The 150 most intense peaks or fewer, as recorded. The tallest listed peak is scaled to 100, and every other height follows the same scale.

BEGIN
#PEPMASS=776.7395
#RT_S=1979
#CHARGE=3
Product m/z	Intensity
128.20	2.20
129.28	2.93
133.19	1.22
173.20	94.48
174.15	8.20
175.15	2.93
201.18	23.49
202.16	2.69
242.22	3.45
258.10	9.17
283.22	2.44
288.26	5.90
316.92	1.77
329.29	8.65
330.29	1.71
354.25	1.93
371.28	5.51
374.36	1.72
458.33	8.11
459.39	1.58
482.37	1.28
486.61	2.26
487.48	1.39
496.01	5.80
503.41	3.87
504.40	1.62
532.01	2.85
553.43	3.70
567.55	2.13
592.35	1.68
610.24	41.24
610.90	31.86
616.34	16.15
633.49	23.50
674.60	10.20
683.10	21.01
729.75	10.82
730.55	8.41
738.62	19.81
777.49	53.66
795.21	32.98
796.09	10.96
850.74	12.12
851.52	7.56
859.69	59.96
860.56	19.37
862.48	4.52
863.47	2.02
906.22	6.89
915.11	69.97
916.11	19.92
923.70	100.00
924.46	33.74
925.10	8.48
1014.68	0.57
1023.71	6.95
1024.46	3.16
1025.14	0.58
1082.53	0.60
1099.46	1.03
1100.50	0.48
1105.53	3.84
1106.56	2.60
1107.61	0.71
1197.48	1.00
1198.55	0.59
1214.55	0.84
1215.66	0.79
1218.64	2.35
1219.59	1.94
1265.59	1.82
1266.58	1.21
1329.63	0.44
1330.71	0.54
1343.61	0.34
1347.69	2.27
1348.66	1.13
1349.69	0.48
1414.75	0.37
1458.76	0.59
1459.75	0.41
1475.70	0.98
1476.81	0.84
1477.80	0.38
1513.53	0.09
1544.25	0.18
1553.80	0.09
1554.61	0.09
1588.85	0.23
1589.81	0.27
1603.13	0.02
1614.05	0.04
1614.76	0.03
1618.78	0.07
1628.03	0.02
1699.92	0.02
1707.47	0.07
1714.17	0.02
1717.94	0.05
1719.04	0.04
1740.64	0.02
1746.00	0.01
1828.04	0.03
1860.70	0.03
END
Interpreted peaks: 859.69 y15++, 610.24 b6, 795.21 y6 or b8, 738.62 b14++, 850.74 y15-H2O++, 729.75 b14-H2O++, 1023.71 y18++, 242.22 y2-H2O, 283.22 b3
Peptide: GPKVDINAPDVDVRGPDWHLK, probability 0.70
Observed mass: 2327.197 Da

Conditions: Organism(s): Homo sapiens. Sample details: strain: HEK; material: cell lysate; extract: GFP-Trap immunoprecipitation, on-bead trypsin/LysC digest; time: 2 days after transfection. The protease used was trypsin. The spectra come from Orbitrap Fusion, and fragmentation was by HCD. The fragment scans are low resolution (about ±0.5 m/z).